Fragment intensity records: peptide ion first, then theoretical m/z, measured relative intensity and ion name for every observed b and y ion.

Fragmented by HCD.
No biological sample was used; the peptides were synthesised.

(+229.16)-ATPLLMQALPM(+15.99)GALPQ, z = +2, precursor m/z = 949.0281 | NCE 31
BEGIN PEAKS
	[244.129]=999 "y2"
	[1168.696]=440 "b9"
	[1055.612]=240 "b8"
	[725.476]=140 "b5"
	[147.076]=120 "y1"
	[984.575]=100 "b7"
	[729.360]=90 "y7"
	[856.516]=90 "b6"
	[357.213]=70 "y3"
	[402.255]=70 "b2"
	[612.392]=50 "b4"
	[301.207]=20 "b1"
	[1540.843]=20 "b13"
	[1653.927]=20 "b14"
END PEAKS

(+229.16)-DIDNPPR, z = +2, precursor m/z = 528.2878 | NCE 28
BEGIN PEAKS
	[573.308]=999 "b3"
	[483.267]=929 "y4"
	[687.351]=200 "b4"
	[369.224]=90 "y3"
	[175.119]=80 "y1"
	[345.197]=80 "b1"
	[711.378]=60 "y6"
	[272.172]=20 "y2"
	[458.281]=20 "b2"
	[784.404]=20 "b5"
END PEAKS

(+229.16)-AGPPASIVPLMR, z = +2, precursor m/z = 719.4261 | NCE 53
BEGIN PEAKS
	[358.229]=999 "b2"
	[301.207]=789 "b1"
	[175.119]=759 "y1"
	[710.403]=350 "b6"
	[623.371]=280 "b5"
	[516.296]=230 "y4"
	[455.282]=210 "b3"
	[306.159]=120 "y2"
	[823.488]=50 "b7"
	[615.365]=40 "y5"
	[815.481]=30 "y7"
	[983.571]=30 "y9"
	[419.243]=20 "y3"
	[728.449]=20 "y6"
	[886.518]=20 "y8"
	[552.334]=10 "b4"
	[922.556]=10 "b8"
	[1080.623]=10 "y10"
	[1137.645]=10 "y11"
END PEAKS

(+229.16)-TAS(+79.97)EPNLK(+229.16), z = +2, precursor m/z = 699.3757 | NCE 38
BEGIN PEAKS
	[700.456]=999 "y4"
	[376.276]=569 "y1"
	[331.218]=450 "b1"
	[402.255]=390 "b2"
	[489.360]=190 "y2"
	[829.498]=140 "y5"
	[603.403]=80 "y3"
	[350.731]=30 "y4^2+"
	[698.296]=30 "b4"
END PEAKS

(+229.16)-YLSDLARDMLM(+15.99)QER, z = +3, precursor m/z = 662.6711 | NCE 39
BEGIN PEAKS
	[708.377]=999 "b4"
	[175.119]=634 "y1"
	[582.317]=317 "b8^2+"
	[704.379]=244 "b10^2+"
	[639.818]=231 "y10^2+"
	[393.234]=219 "b1"
	[647.837]=195 "b9^2+"
	[821.461]=146 "b5"
	[506.318]=122 "b2"
	[524.803]=97 "b7^2+"
	[432.220]=85 "y3"
	[304.162]=73 "y2"
	[892.498]=73 "b6"
	[777.896]=49 "b11^2+"
	[579.255]=24 "y4"
	[692.340]=24 "y5"
	[823.380]=24 "y6"
	[841.926]=24 "b12^2+"
	[906.447]=24 "b13^2+"
	[938.407]=24 "y7"
END PEAKS

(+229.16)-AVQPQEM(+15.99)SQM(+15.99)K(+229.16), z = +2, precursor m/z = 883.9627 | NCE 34
BEGIN PEAKS
	[528.334]=999 "b3"
	[400.276]=500 "b2"
	[301.207]=300 "b1"
	[376.276]=130 "y1"
	[1239.591]=120 "y8"
	[620.299]=90 "y8^2+"
	[882.488]=90 "b6"
	[738.402]=60 "y4"
	[753.446]=60 "b5"
	[523.311]=40 "y2"
	[651.370]=40 "y3"
	[885.437]=30 "y5"
	[1014.480]=20 "y6"
	[1029.524]=20 "b7"
	[1244.614]=20 "b9"
	[1367.650]=20 "y9"
	[625.387]=10 "b4"
	[1466.718]=10 "y10"
END PEAKS